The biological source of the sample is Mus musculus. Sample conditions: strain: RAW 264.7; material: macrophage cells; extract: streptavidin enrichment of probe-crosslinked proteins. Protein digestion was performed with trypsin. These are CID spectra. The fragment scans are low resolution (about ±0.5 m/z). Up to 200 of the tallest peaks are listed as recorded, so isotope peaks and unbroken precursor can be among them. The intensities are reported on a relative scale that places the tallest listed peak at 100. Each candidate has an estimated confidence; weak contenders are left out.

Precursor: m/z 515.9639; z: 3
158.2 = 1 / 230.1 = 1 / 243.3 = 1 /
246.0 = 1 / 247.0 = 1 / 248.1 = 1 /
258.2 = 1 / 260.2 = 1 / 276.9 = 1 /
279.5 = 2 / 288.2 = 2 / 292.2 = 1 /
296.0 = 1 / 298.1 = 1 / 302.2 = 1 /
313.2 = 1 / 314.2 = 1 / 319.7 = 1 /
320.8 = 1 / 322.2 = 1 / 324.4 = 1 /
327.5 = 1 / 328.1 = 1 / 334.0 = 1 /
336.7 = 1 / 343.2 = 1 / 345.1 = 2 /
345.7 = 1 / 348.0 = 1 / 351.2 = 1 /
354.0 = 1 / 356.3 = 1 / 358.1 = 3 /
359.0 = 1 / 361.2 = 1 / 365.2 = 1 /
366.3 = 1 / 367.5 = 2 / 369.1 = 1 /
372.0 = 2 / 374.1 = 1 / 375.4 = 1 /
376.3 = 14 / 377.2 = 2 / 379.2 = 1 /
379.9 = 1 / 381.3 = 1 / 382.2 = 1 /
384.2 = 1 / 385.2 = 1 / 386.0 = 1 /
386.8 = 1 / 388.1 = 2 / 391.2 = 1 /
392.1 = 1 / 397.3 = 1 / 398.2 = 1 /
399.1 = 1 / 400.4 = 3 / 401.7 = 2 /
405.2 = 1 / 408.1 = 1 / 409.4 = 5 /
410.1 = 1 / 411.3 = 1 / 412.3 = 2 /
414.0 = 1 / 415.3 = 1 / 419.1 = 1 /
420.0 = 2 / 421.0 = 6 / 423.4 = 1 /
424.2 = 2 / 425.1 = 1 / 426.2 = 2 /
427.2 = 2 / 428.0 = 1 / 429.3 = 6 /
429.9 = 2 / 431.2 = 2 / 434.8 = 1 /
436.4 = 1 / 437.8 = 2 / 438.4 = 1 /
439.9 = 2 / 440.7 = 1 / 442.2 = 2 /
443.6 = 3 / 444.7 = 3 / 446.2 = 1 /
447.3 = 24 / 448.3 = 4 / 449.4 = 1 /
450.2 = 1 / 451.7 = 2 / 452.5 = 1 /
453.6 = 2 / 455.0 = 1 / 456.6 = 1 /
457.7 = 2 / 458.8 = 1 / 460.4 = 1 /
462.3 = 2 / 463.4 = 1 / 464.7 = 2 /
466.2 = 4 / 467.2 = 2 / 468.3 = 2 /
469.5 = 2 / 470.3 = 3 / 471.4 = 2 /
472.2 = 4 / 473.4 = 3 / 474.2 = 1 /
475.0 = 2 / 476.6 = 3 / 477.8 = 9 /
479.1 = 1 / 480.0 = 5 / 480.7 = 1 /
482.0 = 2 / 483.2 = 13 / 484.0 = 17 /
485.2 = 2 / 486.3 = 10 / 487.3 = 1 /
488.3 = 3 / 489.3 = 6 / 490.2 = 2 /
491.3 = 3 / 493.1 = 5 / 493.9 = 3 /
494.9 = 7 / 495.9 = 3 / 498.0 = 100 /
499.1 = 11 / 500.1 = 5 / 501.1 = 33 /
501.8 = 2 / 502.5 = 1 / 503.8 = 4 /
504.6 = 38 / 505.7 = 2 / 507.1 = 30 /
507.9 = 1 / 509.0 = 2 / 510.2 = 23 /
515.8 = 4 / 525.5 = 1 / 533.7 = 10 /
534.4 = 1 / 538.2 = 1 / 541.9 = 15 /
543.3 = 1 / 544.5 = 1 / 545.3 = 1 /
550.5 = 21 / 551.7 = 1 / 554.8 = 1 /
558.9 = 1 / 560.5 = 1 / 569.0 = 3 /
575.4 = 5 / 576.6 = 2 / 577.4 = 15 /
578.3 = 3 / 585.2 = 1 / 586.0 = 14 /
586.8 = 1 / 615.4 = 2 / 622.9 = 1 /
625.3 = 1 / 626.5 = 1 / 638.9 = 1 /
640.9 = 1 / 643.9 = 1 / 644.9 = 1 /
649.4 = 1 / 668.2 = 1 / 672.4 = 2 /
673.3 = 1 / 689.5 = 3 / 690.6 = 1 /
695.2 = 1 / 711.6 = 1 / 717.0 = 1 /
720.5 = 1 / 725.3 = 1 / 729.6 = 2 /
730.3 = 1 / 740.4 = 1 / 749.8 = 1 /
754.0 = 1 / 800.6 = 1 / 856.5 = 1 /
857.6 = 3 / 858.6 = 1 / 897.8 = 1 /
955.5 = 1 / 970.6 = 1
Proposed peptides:
1. K(tmt)GEANQNQAK(tmt) - fair
2. (tmt)-KGEANQNQAK(tmt) - speculative
Same sequence; the site is what is uncertain.
Explained peaks for the first candidate: 376.3 y1, 447.3 y2, 575.4 y3, 689.5 y4, 409.4 y5++, 857.6 b6, 486.3 b7++, 550.5 b8++, 586.0 b9++ or y9-H2O++, 510.2 prec-H2O+++, 377.2 y1 13C, 448.3 y2 13C, 576.6 y3 13C, 690.6 y4 13C, 858.6 b6 13C